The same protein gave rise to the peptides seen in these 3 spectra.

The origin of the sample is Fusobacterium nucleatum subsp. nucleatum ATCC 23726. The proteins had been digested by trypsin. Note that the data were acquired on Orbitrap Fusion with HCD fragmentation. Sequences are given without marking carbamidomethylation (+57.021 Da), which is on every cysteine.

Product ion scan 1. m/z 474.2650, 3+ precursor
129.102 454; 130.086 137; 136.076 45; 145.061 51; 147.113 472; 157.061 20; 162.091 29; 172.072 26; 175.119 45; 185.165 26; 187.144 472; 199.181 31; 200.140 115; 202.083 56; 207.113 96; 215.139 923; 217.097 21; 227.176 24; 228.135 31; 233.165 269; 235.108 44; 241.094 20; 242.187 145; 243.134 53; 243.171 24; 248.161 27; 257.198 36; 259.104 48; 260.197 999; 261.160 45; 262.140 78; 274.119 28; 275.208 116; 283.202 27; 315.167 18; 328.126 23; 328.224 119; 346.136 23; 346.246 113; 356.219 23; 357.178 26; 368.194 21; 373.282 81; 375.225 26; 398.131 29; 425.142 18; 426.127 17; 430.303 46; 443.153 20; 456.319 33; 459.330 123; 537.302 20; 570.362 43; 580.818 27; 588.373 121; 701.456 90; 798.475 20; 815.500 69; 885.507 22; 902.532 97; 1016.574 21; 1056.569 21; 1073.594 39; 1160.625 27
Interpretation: IFSGNSNLELAKK - 0.99
Peaks accounted for: 147.113 = y1 | 129.102 = y1-H2O | 233.165 = a2 | 130.086 = y1-NH3 | 459.330 = y4 | 588.373 = y5 | 275.208 = y2 | 346.246 = y3 | 902.532 = y8 | 701.456 = y6 | 815.500 = y7 | 259.104 = internal SGN | 261.160 = b2 | 570.362 = y5-H2O | 1073.594 = y10 | 257.198 = y2-H2O | 1160.625 = y11 | 580.818 = y11²⁺ | 357.178 = internal NLE | 346.136 = internal SGNS | 356.219 = internal LEL | 885.507 = y8-NH3 | 1016.574 = y9 | 1056.569 = y10-NH3 | 798.475 = y7-NH3 | 241.094 = internal SGN-H2O | 537.302 = y10²⁺ | 315.167 = internal SNL

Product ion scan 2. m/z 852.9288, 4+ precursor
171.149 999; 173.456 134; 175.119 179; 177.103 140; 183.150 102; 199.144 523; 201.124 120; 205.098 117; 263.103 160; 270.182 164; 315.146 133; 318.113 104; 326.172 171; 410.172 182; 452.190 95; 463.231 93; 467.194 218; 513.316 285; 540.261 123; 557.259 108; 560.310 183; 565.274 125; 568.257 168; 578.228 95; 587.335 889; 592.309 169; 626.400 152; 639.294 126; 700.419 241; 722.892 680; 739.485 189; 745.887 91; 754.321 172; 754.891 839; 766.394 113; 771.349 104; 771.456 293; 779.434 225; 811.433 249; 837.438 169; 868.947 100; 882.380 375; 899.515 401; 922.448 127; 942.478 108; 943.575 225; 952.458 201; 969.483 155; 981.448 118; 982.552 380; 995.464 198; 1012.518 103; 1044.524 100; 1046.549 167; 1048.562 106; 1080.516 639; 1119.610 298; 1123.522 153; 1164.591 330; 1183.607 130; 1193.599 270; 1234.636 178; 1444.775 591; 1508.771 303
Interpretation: VVAMDLHADQIQGFFDIPLDHM(+15.99)QALPLMAR - 0.99
Peaks accounted for: 171.149 = a2 | 587.335 = y5 | 754.891 = y13²⁺ | 722.892 = y13-CH4SO²⁺ | 1080.516 = b10 | 1444.775 = y13-CH4SO | 199.144 = b2 | 899.515 = y8 | 982.552 = y9-CH4SO | 1508.771 = y13 | 1119.610 = y10-CH4SO | 771.456 = y7 | 1193.599 = b11 | 811.433 = y14²⁺ | 700.419 = y6 | 779.434 = y14-CH4SO²⁺ | 467.194 = internal GFFD | 952.458 = b9 | 560.310 = y10-CH4SO²⁺ | 410.172 = internal FFD | 175.119 = y1 | 1234.636 = y11-CH4SO | 326.172 = internal DIP | 837.438 = b8 | 592.309 = y10²⁺ | 1046.549 = y9 | 270.182 = b3 | 263.103 = internal FD | 177.103 = internal GF-CO | 1183.607 = y10 | 205.098 = internal GF | 766.394 = b7 | 942.478 = y16²⁺ | 318.113 = internal AMD | 868.947 = y15²⁺ | 1044.524 = y18²⁺ | 452.190 = internal HADQ | 463.231 = internal PLDH | 745.887 = y13-H2O²⁺

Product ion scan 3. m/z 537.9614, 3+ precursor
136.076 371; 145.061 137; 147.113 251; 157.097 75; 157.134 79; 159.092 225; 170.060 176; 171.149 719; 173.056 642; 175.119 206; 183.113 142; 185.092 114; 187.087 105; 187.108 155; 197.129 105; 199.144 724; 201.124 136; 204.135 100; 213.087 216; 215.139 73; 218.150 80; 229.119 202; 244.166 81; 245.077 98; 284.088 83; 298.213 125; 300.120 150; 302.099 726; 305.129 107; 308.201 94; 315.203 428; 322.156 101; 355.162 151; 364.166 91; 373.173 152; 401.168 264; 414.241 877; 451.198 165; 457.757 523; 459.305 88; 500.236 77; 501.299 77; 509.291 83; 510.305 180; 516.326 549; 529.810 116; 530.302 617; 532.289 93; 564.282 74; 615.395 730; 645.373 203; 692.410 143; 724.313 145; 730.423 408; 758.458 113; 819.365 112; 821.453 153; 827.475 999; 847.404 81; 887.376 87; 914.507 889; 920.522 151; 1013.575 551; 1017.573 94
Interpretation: GDEVVVVSPDVGGVKR - 0.99
Peaks accounted for: 827.475 = y8 | 914.507 = y9 | 414.241 = y8²⁺ | 615.395 = y6 | 302.099 = b3 | 199.144 = internal VV | 171.149 = internal VV-CO | 173.056 = b2 | 1013.575 = y10 | 516.326 = y5 | 457.757 = y9²⁺ | 730.423 = y7 | 401.168 = b4 | 213.087 = internal PD | 175.119 = y1 | 229.119 = internal EV | 187.108 = internal VS | 373.173 = a4 | 300.120 = internal SPD | 145.061 = a2 | 201.124 = internal EV-CO | 298.213 = internal VVV | 185.092 = internal SP | 245.077 = internal DE | 308.201 = y6²⁺ | 532.289 = p-NH3³⁺ | 459.305 = y4 | 284.088 = b3-H2O | 500.236 = b5 | 157.097 = internal VG

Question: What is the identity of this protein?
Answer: Ribose-phosphate pyrophosphokinase (prs, Q8RHM2).

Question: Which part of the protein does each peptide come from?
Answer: IFSGNSNLELAKK (9-21), VVAMDLHADQIQGFFDIPLDHMQALPLMAR (127-156), GDEVVVVSPDVGGVKR (165-180).

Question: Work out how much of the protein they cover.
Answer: 19% of the sequence (59 out of 316 residues).